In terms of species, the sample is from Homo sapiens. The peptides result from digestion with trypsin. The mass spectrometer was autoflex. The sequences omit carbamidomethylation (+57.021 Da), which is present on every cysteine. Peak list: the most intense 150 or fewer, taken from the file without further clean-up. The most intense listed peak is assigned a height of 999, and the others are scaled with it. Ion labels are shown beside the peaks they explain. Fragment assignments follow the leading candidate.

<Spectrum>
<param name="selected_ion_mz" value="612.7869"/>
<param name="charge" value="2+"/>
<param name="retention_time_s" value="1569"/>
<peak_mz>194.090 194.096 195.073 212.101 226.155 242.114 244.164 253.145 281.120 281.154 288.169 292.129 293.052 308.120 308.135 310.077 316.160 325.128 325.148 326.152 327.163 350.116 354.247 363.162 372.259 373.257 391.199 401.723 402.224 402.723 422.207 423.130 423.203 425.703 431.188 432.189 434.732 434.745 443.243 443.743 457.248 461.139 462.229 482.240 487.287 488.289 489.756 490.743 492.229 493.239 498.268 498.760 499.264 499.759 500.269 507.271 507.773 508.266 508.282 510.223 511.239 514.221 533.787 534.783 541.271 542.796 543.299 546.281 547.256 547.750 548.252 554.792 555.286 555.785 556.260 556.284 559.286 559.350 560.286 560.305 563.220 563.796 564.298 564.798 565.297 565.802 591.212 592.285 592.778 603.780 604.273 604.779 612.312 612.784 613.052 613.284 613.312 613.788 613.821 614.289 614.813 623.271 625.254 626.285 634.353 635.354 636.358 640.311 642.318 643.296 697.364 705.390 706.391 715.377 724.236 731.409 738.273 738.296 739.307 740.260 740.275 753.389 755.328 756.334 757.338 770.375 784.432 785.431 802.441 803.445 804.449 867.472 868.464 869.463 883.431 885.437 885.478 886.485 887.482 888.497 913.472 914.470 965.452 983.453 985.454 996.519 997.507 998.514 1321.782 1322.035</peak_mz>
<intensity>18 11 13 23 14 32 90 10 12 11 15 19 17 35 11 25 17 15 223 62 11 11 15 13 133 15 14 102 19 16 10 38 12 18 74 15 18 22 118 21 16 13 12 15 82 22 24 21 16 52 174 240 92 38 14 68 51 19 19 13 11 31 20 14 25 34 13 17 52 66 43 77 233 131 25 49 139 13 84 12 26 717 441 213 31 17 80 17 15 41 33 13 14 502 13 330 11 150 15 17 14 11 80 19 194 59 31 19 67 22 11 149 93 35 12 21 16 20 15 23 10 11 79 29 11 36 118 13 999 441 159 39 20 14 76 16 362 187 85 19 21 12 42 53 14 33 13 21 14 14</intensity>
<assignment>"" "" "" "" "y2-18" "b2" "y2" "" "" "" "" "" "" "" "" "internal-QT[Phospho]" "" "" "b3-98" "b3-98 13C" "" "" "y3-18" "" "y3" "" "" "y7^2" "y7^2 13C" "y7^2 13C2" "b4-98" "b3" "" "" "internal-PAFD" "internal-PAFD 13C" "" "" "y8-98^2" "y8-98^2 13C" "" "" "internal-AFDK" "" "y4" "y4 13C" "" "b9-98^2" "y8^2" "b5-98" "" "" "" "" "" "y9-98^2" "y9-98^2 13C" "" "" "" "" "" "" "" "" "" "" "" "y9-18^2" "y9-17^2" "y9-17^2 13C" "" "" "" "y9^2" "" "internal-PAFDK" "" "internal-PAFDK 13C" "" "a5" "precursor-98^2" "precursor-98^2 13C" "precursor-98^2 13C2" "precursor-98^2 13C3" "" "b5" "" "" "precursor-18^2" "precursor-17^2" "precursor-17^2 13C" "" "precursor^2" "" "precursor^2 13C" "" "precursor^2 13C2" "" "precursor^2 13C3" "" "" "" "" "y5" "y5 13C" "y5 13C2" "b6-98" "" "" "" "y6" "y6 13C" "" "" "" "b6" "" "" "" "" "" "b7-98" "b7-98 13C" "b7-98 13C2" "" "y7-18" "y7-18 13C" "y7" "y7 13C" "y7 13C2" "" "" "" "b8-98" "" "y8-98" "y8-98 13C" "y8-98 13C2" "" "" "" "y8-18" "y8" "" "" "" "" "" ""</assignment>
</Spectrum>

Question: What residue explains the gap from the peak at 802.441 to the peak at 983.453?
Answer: Gap 181.012: threonine (T) with phosphorylation, residue mass 181.014.

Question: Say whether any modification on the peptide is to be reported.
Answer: Yes. Modification(s): acetylation on the N-terminus and phosphorylation on T3.

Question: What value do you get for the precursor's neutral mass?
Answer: Multiplying (m/z − 1.00728) by 2 gives a neutral mass of 1223.559 Da.

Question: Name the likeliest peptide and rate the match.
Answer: [Acetyl]-AQT[Phospho]PAFDKPK
Est. probability: 0.99
Alternative assignments: none in contention